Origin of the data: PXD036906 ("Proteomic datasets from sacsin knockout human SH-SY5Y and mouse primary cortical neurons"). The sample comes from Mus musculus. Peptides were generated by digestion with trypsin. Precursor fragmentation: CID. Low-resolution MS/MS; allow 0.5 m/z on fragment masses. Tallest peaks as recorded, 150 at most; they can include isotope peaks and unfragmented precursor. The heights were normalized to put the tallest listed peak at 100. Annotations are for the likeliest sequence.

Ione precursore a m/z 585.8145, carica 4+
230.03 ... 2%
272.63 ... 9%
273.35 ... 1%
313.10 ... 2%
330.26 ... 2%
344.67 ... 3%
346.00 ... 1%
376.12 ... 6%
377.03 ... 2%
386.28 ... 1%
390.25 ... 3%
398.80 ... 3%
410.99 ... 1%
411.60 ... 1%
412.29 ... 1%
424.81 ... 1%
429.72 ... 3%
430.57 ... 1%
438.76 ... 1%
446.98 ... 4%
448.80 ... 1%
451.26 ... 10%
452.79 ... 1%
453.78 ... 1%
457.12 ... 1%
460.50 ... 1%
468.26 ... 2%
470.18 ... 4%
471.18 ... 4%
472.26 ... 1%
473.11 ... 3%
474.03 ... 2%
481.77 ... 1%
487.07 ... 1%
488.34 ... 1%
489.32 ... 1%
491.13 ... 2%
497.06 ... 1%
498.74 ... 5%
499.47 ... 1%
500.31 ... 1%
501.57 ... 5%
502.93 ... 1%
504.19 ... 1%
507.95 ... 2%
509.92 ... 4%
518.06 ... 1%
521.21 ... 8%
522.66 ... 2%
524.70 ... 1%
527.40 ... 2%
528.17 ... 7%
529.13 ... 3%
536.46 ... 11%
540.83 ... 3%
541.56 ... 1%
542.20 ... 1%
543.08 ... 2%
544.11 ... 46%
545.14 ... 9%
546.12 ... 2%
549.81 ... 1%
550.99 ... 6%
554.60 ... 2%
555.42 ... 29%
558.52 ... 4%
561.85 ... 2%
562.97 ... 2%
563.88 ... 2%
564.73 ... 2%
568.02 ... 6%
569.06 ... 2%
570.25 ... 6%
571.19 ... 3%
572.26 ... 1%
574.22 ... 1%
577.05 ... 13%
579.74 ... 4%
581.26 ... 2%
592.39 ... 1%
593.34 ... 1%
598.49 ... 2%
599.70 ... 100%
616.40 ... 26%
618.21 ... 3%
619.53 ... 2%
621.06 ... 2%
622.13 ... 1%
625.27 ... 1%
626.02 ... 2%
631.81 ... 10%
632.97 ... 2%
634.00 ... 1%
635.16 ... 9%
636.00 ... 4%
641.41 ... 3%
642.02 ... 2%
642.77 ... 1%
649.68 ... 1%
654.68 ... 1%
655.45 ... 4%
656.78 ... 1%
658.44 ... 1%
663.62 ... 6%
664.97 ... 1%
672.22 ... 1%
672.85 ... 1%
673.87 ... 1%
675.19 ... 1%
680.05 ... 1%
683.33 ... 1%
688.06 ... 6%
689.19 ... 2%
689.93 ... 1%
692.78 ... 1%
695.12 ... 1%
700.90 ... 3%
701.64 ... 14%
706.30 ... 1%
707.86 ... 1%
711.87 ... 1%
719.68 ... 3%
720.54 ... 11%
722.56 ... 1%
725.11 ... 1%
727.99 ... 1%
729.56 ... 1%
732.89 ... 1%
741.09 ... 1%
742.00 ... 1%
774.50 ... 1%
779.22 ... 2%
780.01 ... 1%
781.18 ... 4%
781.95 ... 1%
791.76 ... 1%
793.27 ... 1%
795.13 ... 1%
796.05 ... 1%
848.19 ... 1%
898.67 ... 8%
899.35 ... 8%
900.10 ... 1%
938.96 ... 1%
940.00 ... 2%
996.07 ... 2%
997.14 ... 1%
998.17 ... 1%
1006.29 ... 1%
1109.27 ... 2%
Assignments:
  272.63 y5++
  451.26 y6++
  536.46 y8++
  544.11 y5
  545.14 y5 iso1
  555.42 b8++
  616.40 y9++
  635.16 b9++
  701.64 y11++
  720.54 b11++
  899.35 b12++
Leading candidate: (+229.16)-FPSAFC(+57.02)GIC(+57.02)GLK(+229.16)PTGNR - firm
Mods: a TMT 6/10/11-plex tag on the N-terminus, carbamidomethylation on C6, carbamidomethylation on C9 and a TMT 6/10/11-plex tag on K12
Chemical formula: C98[13C]8H168N26[15N]2O27S2
Calculated monoisotopic mass: 2339.2284 Da
Precursor mass error: +0.2 ppm
Intensity explained: 31%
Bonds covered: 5 of 16
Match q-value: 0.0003
Order not shown by the fragments: F1-C6, G7-I8, G10-L11, P13-R17